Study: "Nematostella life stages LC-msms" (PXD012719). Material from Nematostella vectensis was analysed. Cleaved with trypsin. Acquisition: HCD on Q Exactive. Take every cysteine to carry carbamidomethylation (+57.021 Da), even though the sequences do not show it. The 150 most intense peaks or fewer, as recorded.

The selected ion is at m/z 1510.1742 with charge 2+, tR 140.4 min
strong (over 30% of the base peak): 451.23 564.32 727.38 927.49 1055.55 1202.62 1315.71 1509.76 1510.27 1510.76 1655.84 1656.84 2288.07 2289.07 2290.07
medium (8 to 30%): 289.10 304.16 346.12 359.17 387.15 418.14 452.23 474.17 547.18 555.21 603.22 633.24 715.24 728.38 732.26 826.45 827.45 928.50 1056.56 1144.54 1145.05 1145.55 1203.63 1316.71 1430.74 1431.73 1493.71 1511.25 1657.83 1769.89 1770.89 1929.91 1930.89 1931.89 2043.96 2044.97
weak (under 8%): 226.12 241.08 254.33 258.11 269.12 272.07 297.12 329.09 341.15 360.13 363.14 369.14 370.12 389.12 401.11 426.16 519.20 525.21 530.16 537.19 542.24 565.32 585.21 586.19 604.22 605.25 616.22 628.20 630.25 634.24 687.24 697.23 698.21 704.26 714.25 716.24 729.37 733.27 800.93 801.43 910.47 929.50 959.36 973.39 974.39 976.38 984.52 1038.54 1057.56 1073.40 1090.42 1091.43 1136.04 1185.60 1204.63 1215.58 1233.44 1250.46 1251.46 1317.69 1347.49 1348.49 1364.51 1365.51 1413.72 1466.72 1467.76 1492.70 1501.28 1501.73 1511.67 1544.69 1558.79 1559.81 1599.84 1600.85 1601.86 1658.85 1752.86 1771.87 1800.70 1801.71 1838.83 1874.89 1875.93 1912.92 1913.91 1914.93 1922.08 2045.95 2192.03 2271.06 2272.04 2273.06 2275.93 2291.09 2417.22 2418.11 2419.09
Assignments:
  304.16 y2
  451.23 y3
  564.32 y4
  727.38 y5
  826.45 y6
  927.49 y7
  1055.55 y8
  1202.62 y9
  1315.71 y10
  1430.74 y11
  1558.79 y12
  1655.84 y13
  1769.89 y14
  1929.91 y15
  2043.96 y16
  2288.07 y18
  1144.54 y18^2+
  346.12 b3
  474.17 b4
  603.22 b5
  732.26 b6
  976.38 b8
  1090.42 b9
  1250.46 b10
  1364.51 b11
  910.47 y7-NH3
  1185.60 y9-NH3
  1752.86 y14-NH3
  2271.06 y18-NH3
  1136.04 y18-NH3^2+
  329.09 b3-NH3
  585.21 b5-H2O
  586.19 b5-NH3
  714.25 b6-H2O
  715.24 b6-NH3
  959.36 b8-NH3
  1073.40 b9-NH3
  1233.44 b10-NH3
  1347.49 b11-NH3
  1800.70 b15-NH3
  2275.93 b19-NH3
  704.26 a6
  226.12 PQ internal
  258.11 QE internal
  289.10 CQ internal
  341.15 PQD internal
  359.17 PFN internal
  360.13 ACQ internal
  369.14 QEE-H2O internal
  387.15 QEE internal
  389.12 NCN internal
  418.14 CQE internal
  519.20 PFNC internal
  547.18 CQEE internal
  633.24 PFNCN internal
  452.23 y3 isotope
  565.32 y4 isotope
  634.24 PFNCN internal isotope
  716.24 b6-NH3 isotope
  728.38 y5 isotope
  733.27 b6 isotope
  827.45 y6 isotope
  928.50 y7 isotope
  929.50 y7 2nd isotope
  1056.56 y8 isotope
  1057.56 y8 2nd isotope
  1091.43 b9 isotope
  1145.05 y18^2+ isotope
  1145.55 y18^2+ 2nd isotope
  1203.63 y9 isotope
  1204.63 y9 2nd isotope
  1251.46 b10 isotope
  1316.71 y10 isotope
  1348.49 b11-NH3 isotope
  1365.51 b11 isotope
  1656.84 y13 isotope
  1657.83 y13 2nd isotope
  1658.85 y13 3rd isotope
  1770.89 y14 isotope
  1801.71 b15-NH3 isotope
  2044.97 y16 isotope
  2045.95 y16 2nd isotope
  2289.07 y18 isotope
  2290.07 y18 2nd isotope
  2291.09 y18 3rd isotope
Best match: NACQEEPFNCNPQDLFQTVYLFER (secure, 99%)
Mods: only the fixed ones
Chemical formula: C132H191N35O43S2
Calculated mass: 3018.3276 Da
Error: +2.1 ppm
Share of listed intensity explained: 78%
Bond coverage: 19 of 23
Protein match: Uncharacterized protein (NEMVEDRAFT_v1g200105, A7RPE6)
Protein positions: 1190-1213
Precursor neutral mass: 3018.334 Da
Order taken from the database: N1-C3, P7-F8, E23-R24